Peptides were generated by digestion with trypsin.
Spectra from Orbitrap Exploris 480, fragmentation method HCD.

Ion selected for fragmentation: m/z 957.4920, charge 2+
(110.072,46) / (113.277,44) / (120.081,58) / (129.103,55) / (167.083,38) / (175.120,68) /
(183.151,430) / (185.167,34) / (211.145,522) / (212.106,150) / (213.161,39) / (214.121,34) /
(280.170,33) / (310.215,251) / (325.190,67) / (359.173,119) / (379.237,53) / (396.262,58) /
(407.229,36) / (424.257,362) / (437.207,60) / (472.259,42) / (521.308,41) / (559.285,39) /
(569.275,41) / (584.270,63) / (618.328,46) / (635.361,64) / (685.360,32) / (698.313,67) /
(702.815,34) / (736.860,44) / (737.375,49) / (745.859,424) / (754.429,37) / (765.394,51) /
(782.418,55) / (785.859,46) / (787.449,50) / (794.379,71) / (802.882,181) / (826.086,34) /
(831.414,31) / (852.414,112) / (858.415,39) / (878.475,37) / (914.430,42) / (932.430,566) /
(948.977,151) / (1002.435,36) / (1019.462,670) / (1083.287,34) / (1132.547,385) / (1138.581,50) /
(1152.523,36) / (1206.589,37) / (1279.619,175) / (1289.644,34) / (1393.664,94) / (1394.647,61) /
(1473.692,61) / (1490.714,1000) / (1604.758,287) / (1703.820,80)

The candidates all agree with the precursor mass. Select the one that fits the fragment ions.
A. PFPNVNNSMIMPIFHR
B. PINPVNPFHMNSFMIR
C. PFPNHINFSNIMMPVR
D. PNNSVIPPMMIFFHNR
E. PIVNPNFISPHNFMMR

Chosen: E (PIVNPNFISPHNFMMR). The number of matched b and y ions is 1 for A, 9 for B, 1 for C, 3 for D and 21 for E.

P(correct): 90%
Ion assignments: imm(H) = 110.072 | imm(F) = 120.081 | y1+ = 175.120 | a2+ = 183.151 | internal IV-CO = 185.167 | b2+ = 211.145 | internal NP = 212.106 | internal IV = 213.161 | internal VN = 214.121 | b3+ = 310.215 | internal PNF = 359.173 | a4+ = 396.262 | b4-NH3+ = 407.229 | b4+ = 424.257 | y3+ = 437.207 | internal PNFI = 472.259 | b5+ = 521.308 | y4+ = 584.270 | b6-NH3+ = 618.328 | b6+ = 635.361 | y5+ = 698.313 | y12-H2O++ = 736.860 | y12++ = 745.859 | a7+ = 754.429 | b7-NH3+ = 765.394 | b7+ = 782.418 | y13-NH3++ = 794.379 | y13++ = 802.882 | y14++ = 852.414 | b8-NH3+ = 878.475 | y7+ = 932.430 | parent-NH3++ = 948.977 | y8-NH3+ = 1002.435 | y8+ = 1019.462 | y9+ = 1132.547 | y10+ = 1279.619 | y11+ = 1393.664 | y12-NH3+ = 1473.692 | y12+ = 1490.714 | y13+ = 1604.758 | y14+ = 1703.820